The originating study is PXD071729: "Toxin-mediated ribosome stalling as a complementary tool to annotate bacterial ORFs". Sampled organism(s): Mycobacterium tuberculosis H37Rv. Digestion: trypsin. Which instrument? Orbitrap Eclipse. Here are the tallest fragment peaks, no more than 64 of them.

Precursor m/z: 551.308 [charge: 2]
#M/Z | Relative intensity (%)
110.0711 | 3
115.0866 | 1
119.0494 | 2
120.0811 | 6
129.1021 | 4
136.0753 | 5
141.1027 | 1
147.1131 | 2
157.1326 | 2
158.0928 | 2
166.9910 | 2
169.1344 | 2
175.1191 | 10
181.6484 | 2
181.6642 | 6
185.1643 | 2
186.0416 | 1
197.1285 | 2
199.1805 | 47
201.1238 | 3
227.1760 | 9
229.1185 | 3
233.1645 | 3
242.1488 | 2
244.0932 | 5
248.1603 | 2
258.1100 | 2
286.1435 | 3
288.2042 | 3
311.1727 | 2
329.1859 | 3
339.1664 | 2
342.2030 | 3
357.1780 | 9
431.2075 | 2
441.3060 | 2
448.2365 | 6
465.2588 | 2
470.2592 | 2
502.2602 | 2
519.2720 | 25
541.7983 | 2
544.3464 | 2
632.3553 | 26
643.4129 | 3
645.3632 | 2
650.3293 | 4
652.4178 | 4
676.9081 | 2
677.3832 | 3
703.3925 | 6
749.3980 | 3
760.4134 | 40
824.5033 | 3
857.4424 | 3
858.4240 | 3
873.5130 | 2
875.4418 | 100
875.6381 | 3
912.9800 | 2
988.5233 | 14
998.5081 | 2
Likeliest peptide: LLDGALAC(cam)LR
Confidence: near certain
Modifications: carbamidomethylation on C8; Molecular formula: C47H84N14O14S; Calculated monoisotopic mass: 1100.6012 Da; Protein: Possible transcriptional regulatory protein (Possibly TetR/AcrR-family) (Rv0328, O07252); Position in protein: 11-20; Observed mass: 1100.601 Da
Ions assigned: [(158.0928, "y1-NH3"), (175.1191, "y1"), (199.1805, "a2"), (201.1238, "int LD-CO"), (227.1760, "b2"), (229.1185, "int LD"), (242.1488, "int GAL"), (244.0932, "int DGA"), (288.2042, "y2"), (342.2030, "b3"), (357.1780, "int LDGA"), (431.2075, "y3-NH3"), (448.2365, "y3"), (470.2592, "b5"), (519.2720, "y4"), (632.3553, "y5"), (703.3925, "y6"), (760.4134, "y7"), (875.4418, "y8"), (988.5233, "y9")]